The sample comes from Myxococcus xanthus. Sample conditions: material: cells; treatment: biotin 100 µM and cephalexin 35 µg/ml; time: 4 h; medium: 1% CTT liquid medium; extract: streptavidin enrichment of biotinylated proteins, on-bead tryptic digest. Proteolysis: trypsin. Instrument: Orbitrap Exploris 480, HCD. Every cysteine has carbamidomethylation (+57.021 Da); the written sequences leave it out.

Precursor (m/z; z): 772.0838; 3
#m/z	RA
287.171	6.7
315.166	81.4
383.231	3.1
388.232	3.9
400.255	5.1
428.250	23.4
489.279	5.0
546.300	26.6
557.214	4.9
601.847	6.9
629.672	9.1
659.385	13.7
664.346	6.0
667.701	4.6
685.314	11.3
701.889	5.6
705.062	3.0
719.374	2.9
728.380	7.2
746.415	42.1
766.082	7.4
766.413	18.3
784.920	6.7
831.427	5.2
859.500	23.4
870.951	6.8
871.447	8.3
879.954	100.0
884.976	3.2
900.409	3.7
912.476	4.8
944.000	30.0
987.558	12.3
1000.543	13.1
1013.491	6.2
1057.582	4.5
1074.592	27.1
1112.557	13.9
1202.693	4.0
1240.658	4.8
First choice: SNIIKPGSDAEKSQLSLGTAAAR
P(correct): 0.99
Calculated monoisotopic mass: 2313.2288 Da
Error: +0.3 ppm
Intensity explained: 92%
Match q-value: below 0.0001
Neutral mass: 2313.230 Da
Peak assignments:
mz,ion
287.171,a3
315.166,b3
388.232,y4
400.255,a4
428.250,b4
489.279,y5
546.300,y6
601.847,y12++
659.385,y7
664.346,b13++
701.889,y14++
705.062,y21+++
719.374,b14-H2O++
728.380,b14++
746.415,y8
766.082,parent-H2O+++
766.413,parent-NH3+++
784.920,b15++
831.427,y17++
859.500,y9
870.951,y18-H2O++
871.447,y18-NH3++
879.954,y18++
884.976,b17++
912.476,b9
944.000,y19++
987.558,y10
1000.543,y20++
1074.592,y11
1112.557,b11
1202.693,y12
1240.658,b12